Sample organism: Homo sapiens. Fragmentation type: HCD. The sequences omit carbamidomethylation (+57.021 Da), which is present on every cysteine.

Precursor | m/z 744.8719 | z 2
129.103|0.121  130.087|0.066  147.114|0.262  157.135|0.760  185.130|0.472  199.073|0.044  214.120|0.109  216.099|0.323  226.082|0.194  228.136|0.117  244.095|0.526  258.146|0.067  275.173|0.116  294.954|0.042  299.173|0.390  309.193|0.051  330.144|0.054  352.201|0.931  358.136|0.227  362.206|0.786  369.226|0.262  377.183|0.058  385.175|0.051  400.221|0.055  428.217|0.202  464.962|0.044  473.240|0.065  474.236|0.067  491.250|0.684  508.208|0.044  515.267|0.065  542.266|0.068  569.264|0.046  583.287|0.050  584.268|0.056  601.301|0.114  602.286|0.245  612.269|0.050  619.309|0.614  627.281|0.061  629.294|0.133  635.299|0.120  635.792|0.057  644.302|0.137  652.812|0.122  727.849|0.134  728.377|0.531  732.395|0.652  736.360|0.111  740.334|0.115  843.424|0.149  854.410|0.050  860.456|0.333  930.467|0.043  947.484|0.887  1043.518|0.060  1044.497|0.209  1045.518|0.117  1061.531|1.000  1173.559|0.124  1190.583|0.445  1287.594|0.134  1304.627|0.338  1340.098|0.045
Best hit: ALNENSQLQESQK, probability 99%
Monoisotopic mass: 1487.7216 Da
Error: +5.1 ppm
Cleavages seen: 11 of 12
Taxon: Homo sapiens
Stretches of unproven order: A1-L2
Marked peaks:
129.103|0.121(y1-H2O)  130.087|0.066(y1-NH3)  147.114|0.262(y1)  157.135|0.760(a2)  185.130|0.472(b2)  199.073|0.044(unassigned)  214.120|0.109(unassigned)  216.099|0.323(int(SQ))  226.082|0.194(int(NE-H2O))  228.136|0.117(int(LN))  244.095|0.526(int(NE))  258.146|0.067(y2-NH3)  275.173|0.116(y2)  294.954|0.042(unassigned)  299.173|0.390(b3)  309.193|0.051(unassigned)  330.144|0.054(int(NSQ))  352.201|0.931(unassigned)  358.136|0.227(int(NEN))  362.206|0.786(y3)  369.226|0.262(unassigned)  377.183|0.058(unassigned)  385.175|0.051(unassigned)  400.221|0.055(a4)  428.217|0.202(b4)  464.962|0.044(unassigned)  473.240|0.065(y4-H2O)  474.236|0.067(unassigned)  491.250|0.684(y4)  508.208|0.044(unassigned)  515.267|0.065(unassigned)  542.266|0.068(b5)  569.264|0.046(unassigned)  583.287|0.050(unassigned)  584.268|0.056(unassigned)  601.301|0.114(y5-H2O)  602.286|0.245(y5-NH3)  612.269|0.050(b6-NH3)  619.309|0.614(y5)  627.281|0.061(unassigned)  629.294|0.133(b6)  635.299|0.120(unassigned)  635.792|0.057(unassigned)  644.302|0.137(y11-NH3++)  652.812|0.122(y11++)  727.849|0.134(unassigned)  728.377|0.531(unassigned)  732.395|0.652(y6)  736.360|0.111(precursor-NH3++)  740.334|0.115(b7-NH3)  843.424|0.149(y7-NH3)  854.410|0.050(unassigned)  860.456|0.333(y7)  930.467|0.043(y8-NH3)  947.484|0.887(y8)  1043.518|0.060(y9-H2O)  1044.497|0.209(y9-NH3)  1045.518|0.117(unassigned)  1061.531|1.000(y9)  1173.559|0.124(unassigned)  1190.583|0.445(y10)  1287.594|0.134(y11-NH3)  1304.627|0.338(y11)  1340.098|0.045(unassigned)